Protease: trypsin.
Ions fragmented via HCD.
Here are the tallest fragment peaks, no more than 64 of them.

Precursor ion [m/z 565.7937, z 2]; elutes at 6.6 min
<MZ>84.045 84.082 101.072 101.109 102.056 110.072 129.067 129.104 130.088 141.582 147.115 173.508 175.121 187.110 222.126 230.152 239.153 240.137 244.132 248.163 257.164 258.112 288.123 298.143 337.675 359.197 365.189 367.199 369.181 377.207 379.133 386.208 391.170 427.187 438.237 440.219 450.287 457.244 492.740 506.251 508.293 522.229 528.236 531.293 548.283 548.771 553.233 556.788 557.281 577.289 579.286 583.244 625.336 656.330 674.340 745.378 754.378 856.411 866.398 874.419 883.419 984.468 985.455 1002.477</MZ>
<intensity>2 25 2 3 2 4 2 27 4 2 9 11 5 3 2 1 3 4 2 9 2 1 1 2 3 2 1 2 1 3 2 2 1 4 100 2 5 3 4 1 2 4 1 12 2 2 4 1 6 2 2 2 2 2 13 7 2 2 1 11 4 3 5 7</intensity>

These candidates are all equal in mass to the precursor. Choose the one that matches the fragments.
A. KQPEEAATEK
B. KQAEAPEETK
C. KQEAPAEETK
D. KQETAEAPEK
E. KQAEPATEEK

C
Count of matched b and y ions: 8 for A, 15 for B, 18 for C, 8 for D and 12 for E.

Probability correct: 99%
Peaks accounted for: imm(E-H2O) 84.045; imm(K-NH3) 84.082; imm(Q) 101.072; a1 101.109; imm(E) 102.056; y1-H2O 129.104; y1-NH3 130.088; y1 147.115; y2-H2O 230.152; b2-H2O 239.153; b2-NH3 240.137; y2 248.163; b2 257.164; internal EAP 298.143; y6++ 337.675; y3-H2O 359.197; b3-NH3 369.181; y3 377.207; b3 386.208; internal PAEE 427.187; b4-NH3 440.219; b4 457.244; b9++ 492.740; y4 506.251; internal PAEET 528.236; precursor-H2O++ 556.788; precursor-NH3++ 557.281; y5 577.289; b6 625.336; y6-H2O 656.330; y6 674.340; y7 745.378; b7 754.378; y8-H2O 856.411; b8-NH3 866.398; y8 874.419; b8 883.419; b9 984.468; y9-NH3 985.455; y9 1002.477